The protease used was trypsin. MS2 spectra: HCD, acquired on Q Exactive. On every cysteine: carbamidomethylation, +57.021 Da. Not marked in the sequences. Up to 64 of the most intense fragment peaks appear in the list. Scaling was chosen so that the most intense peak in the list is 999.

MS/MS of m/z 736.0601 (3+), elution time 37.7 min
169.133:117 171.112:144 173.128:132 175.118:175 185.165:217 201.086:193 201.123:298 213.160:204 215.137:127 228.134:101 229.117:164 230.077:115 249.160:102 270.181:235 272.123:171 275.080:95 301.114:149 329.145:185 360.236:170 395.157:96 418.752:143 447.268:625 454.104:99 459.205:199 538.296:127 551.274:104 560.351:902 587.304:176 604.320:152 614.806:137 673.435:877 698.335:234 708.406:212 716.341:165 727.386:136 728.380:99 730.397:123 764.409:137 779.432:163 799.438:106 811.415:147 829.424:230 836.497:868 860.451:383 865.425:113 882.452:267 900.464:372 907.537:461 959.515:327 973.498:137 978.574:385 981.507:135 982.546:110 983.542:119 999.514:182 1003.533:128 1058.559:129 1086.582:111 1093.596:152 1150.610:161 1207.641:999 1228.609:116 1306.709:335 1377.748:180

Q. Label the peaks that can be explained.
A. 1207.641 -> y12 | 560.351 -> y5 | 673.435 -> y6 | 836.497 -> y7 | 447.268 -> y4 | 907.537 -> y8 | 978.574 -> y9 | 900.464 -> b8 | 1306.709 -> y13 | 201.123 -> internal IS | 882.452 -> b8-H2O | 698.335 -> b6-H2O | 829.424 -> b7 | 459.205 -> internal NCLA | 201.086 -> b2 | 329.145 -> internal VGGD | 1377.748 -> y14 | 360.236 -> y3 | 716.341 -> b6 | 1150.610 -> y11 | 604.320 -> y12++ | 1093.596 -> y10 | 301.114 -> internal GGDA | 811.415 -> b7-H2O | 171.112 -> internal AV | 418.752 -> y7++ | 614.806 -> b12++ | 981.507 -> b9-H2O | 173.128 -> internal IS-CO | 1003.533 -> y19++ | 538.296 -> b5-H2O | 1228.609 -> b12 | 230.077 -> internal GGD | 228.134 -> internal AVG | 275.080 -> internal NC

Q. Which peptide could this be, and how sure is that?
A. EALKNCLAVGGDAAYLISGRK
Probability: 0.99
Competing matches: none close

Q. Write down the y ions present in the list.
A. y3, y4, y5, y6, y7, y8, y9, y10, y11, y12, y13, y14 and y19.